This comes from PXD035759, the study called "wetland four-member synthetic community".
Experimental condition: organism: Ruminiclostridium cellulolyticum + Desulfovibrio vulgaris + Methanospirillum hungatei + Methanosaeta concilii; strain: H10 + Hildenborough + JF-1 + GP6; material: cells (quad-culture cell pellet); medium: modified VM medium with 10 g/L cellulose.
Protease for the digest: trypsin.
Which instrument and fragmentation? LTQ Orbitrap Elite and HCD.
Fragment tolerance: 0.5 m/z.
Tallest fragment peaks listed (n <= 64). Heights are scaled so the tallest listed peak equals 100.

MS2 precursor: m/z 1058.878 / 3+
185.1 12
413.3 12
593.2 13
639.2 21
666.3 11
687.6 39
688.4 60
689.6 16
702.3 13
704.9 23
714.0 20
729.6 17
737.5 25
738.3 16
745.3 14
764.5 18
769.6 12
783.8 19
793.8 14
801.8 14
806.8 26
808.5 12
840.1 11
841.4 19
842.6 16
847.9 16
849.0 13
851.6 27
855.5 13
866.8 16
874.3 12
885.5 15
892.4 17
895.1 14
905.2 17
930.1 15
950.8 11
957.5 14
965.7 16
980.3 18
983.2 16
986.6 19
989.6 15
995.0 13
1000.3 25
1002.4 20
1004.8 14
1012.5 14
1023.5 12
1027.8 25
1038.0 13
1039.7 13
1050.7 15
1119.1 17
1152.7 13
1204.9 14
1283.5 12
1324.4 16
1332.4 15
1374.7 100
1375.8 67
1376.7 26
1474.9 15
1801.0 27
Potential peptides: unidentified